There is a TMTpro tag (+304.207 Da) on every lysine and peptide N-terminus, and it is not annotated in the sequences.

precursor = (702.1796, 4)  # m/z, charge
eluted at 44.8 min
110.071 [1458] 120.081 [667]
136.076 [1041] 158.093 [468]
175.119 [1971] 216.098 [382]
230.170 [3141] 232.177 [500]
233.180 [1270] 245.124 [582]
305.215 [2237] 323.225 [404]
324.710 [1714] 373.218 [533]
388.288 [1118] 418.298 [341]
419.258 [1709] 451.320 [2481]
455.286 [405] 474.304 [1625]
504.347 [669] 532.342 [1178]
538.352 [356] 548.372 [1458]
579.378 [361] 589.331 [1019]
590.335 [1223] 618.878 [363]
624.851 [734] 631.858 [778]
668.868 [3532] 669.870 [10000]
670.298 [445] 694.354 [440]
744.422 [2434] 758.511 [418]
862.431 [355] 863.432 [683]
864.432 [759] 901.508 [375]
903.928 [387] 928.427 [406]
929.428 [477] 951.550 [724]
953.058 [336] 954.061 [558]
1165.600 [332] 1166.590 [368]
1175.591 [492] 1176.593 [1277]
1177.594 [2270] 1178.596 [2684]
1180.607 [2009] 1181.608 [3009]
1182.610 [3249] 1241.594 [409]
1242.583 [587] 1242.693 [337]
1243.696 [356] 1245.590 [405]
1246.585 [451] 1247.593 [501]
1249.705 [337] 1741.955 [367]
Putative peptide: KGDIVDIKGMGTVQK, 90%
Modifications: only the fixed ones | Formula: C100[13C]28H221N23[15N]8O34S | Precursor error: -1.7 ppm | Explained intensity: 8% | Backbone bonds with an ion: 4 of 14 | Observed mass: 2804.689 Da | Order not shown by the fragments: K1-D3, I4-D6, I7-V13
Labelled peaks: 305.215 tag ion, 451.320 y1, 455.286 b3²⁺, 579.378 y2, 618.878 b6²⁺

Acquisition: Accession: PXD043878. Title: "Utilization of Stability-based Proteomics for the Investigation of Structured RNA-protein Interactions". Species: Homo sapiens. Recorded for this sample: strain: LNCaP; material: nuclear lysate. Proteolytic enzyme: trypsin. Which instrument and fragmentation? Orbitrap Exploris 480 and HCD.